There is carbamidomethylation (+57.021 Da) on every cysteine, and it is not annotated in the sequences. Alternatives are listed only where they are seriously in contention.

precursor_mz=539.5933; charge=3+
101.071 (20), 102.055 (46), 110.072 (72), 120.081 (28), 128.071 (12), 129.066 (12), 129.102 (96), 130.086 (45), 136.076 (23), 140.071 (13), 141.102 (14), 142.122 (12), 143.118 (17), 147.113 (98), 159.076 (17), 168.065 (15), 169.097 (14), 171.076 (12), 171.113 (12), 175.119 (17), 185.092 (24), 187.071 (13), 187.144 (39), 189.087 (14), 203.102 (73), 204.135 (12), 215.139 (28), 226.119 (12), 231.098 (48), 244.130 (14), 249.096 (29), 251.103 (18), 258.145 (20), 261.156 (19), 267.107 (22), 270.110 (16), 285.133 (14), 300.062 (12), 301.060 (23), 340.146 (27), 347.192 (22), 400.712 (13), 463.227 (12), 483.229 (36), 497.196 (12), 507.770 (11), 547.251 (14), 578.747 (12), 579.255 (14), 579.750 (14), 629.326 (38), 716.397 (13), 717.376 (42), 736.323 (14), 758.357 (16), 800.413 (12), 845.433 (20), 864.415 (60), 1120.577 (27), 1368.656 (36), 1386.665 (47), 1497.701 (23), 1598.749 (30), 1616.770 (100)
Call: TEEHFQEAVRENK
Probability: 99%
Next best: none
Precursor error: -0.6 ppm
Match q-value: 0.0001
From protein: 45 kDa calcium-binding protein (sdf4, Q7ZUC2)
Residues: 125-137
Measured neutral mass: 1615.758 Da
Order not fixed by the main ion series: F5-Q6, A8-E11
Ions assigned: 101.071 (Imm-Q), 102.055 (Imm-E), 110.072 (Imm-H), 120.081 (Imm-F), 129.102 (y1-H2O), 130.086 (y1-NH3), 147.113 (y1), 203.102 (a2), 231.098 (b2), 244.130 (y2-NH3), 261.156 (y2), 497.196 (b4), 629.326 (y10++), 716.397 (y6), 758.357 (y12++), 845.433 (y7), 1120.577 (y9), 1368.656 (y11-H2O), 1386.665 (y11), 1497.701 (y12-H2O), 1616.770 (p)

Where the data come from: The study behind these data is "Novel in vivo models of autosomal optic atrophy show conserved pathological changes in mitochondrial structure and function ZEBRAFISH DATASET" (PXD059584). Sample source (organism): Danio rerio. For digestion, trypsin was used. The instrument used was Q Exactive. Multiply charged fragments may be listed at their singly charged m/z, since the data were charge-deconvoluted.